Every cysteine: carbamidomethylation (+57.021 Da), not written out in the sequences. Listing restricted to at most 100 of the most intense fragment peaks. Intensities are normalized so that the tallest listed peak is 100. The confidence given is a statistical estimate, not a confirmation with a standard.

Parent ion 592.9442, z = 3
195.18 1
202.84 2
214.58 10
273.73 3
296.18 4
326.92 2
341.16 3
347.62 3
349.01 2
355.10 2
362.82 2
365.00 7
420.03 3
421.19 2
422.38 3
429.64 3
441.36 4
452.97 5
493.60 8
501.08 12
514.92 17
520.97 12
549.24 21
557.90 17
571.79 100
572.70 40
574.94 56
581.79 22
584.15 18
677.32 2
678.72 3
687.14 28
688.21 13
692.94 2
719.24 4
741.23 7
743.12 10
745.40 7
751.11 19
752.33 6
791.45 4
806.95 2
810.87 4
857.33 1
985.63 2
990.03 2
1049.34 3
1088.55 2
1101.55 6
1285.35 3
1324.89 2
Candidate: M(+15.99)EKKEEEENGERPR
ID confidence: 99%
Error: -0.0 ppm
Explained intensity: 20%
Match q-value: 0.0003
Taxon: Homo sapiens
Order not fixed by the main ion series: M1-E2, K4-E6, N9-E11, R12-R14
Fragment annotation:
mz,ion
687.14,y11++
549.24,y9-H2O++
751.11,y12++
501.08,y12+++
214.58,y3++
493.60,y8++
791.45,b6+
1049.34,b8+
857.33,y7+

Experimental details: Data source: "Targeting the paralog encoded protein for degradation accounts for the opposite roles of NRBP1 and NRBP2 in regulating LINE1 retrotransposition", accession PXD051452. The material is from Homo sapiens. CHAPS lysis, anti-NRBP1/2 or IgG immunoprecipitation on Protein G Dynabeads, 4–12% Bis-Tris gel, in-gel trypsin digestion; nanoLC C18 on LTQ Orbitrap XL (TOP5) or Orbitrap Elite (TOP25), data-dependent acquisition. Sample conditions: strain: MCF-7; material: cells; extract: immunoprecipitate, in-gel trypsin digest. Cleavage enzyme: trypsin. Fragments were measured at unit resolution, so match them within 0.5 m/z.